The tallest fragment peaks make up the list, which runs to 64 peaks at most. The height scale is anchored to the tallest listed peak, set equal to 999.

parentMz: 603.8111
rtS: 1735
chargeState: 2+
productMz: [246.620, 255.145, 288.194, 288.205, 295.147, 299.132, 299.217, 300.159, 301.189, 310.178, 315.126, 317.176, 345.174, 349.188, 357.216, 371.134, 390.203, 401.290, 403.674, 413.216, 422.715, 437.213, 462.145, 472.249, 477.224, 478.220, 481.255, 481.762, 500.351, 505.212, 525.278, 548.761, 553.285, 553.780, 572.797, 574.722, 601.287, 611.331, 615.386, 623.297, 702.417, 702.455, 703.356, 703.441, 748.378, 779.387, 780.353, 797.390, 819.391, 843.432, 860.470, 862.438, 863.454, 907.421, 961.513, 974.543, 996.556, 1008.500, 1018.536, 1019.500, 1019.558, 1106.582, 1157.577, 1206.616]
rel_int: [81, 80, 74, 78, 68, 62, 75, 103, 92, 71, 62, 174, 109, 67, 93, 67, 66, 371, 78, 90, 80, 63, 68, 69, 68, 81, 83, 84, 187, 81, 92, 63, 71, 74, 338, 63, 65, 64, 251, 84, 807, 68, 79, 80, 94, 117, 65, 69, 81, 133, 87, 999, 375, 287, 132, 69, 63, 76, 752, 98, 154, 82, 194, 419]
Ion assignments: 288.205 (y2 +IR); 401.290 (y3 +L); 500.351 (y4 +V); 615.386 (y5 +D); 702.417 (y6 +S); 862.438 (y7 +C[Carbamidomethyl]); 961.513 (y8 +V); 481.255 (y8²⁺); 1018.536 (y9 +G); 553.285 (y10²⁺ +S); 345.174 (b4); 505.212 (b5 +C[Carbamidomethyl]); 422.715 (y7-H2O²⁺); 472.249 (y8-H2O²⁺); 1206.616 (precursor)
Peptide call: TSGVC[Carbamidomethyl]SDVLIR, probability 99%
Mods: carbamidomethylation on C5
Error: +0.2 ppm
Intensity explained: 48%
Protein: DUF1287 domain-containing protein (CCNA_01443, A0A0H3C837)
Location: 67-77
Organism: Caulobacter vibrioides
Order taken from the database: I10-R11

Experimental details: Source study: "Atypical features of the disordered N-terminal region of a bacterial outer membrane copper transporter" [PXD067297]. The biological material was derived from Caulobacter vibrioides NA1000. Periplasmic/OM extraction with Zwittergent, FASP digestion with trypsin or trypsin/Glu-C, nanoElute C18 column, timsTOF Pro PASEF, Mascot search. Experimental condition: strain: NA1000; medium: PYE. The protease used was trypsin. Spectra were acquired on timsTOF Pro.